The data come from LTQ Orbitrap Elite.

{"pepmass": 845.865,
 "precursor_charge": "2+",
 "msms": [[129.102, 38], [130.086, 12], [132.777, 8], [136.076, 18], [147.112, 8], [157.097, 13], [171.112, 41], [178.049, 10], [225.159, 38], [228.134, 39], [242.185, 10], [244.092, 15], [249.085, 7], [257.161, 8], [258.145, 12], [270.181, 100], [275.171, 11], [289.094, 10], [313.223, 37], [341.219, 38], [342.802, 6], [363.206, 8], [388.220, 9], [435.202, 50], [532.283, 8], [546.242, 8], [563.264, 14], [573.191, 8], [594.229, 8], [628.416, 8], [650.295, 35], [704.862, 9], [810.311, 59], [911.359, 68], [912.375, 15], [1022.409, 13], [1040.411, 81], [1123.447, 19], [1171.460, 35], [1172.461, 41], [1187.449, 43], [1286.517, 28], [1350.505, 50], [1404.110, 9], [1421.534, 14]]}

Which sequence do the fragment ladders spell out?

From precursor m/z 845.865 and charge 2+, the neutral mass comes to 1689.715 Da.

Beginning at water plus a proton (19.018), read the y ions from the C-terminus:
y1 147.112: +128.094 = K
y2 275.171: +128.059 = Q
y3 435.202: +160.031 = C(+57.02)
y4 563.264: +128.062 = Q
y5 650.295: +87.031 = S
y6 810.311: +160.016 = C(+57.02)
y7 911.359: +101.048 = T
y8 1040.411: +129.052 = E
y9 1187.449: +147.038 = M(+15.99)
y10 1350.505: +163.056 = Y
y11 1421.534: +71.029 = A
The gap from the last y ion to the whole peptide (MH+) is 269.19, which corresponds to maybe L/I + R; order not shown

b ladder, starting at 1.007 for a proton, read from the N-terminus:
b2 171.112: +170.105 = maybe A + V, or G + L/I; order not shown
b3 270.181: +99.069 = V
b4 341.219: +71.038 = A

That gives (170.105 Da)VAYM[Oxidation]ETC[Carbamidomethyl]SQC[Carbamidomethyl]QK; these steps do not settle the rest.

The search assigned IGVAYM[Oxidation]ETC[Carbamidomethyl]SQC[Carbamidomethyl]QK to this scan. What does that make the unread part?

170.105: IG, 170.106 by calculation
Calculated mass 1689.716 Da; observed 1689.715 Da.

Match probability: 99%
Explained peaks: y1 = 147.112, y2 = 275.171, y3 = 435.202, y4 = 563.264, y5 = 650.295, y6 = 810.311, y7 = 911.359, y8 = 1040.411, y9 = 1187.449, y9++ = 594.229, y10 = 1350.505, y11 = 1421.534, b2 = 171.112, b3 = 270.181, b4 = 341.219, y1-H2O = 129.102, y1-NH3 = 130.086, y2-H2O = 257.161, y2-NH3 = 258.145, y4-NH3 = 546.242, y8-H2O = 1022.409, y9-CH4SO = 1123.447, y10-CH4SO = 1286.517, a3 = 242.185, a4 = 313.223, internal GV = 157.097, internal GVA = 228.134, internal QC[Carbamidomethyl] = 289.094, imm(Y) = 136.076, y7 iso1 = 912.375